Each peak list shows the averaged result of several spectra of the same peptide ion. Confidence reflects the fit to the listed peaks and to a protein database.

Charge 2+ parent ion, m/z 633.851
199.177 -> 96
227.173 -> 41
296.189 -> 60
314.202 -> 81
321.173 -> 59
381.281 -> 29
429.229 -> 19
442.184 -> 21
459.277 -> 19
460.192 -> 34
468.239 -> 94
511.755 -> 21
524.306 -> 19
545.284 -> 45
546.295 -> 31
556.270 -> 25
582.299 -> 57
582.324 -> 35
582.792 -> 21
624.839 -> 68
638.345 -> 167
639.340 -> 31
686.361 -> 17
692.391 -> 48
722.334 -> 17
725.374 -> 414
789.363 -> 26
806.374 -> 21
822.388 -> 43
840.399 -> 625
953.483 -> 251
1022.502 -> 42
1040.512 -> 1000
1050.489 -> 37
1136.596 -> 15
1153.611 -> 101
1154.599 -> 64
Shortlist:
  LLSLDSGLFSSK, 0.99
Modifications: none
Formula: C57H95N13O19
Theoretical neutral mass: 1265.6867 Da
Matched intensity: 83%
Backbone bonds with an ion: 8 of 11
Stretches of unproven order: S10-K12
Peaks accounted for:
mz,ion
1040.51,y10+
840.40,y8+
725.37,y7+
953.48,y9+
638.35,y6+
199.18,a2+
468.24,y4+
314.20,b3+
624.84,precursor-H2O++
296.19,b3-H2O+
321.17,y3+
822.39,y8-H2O+
1022.50,y10-H2O+
227.17,b2+
639.34,y6+ isotope
511.76,y10-H2O++
524.31,b5-H2O+
429.23,int. LSLD
686.36,b7+

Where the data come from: The sample under study is from Zea mays. Method used for fragmentation: CID.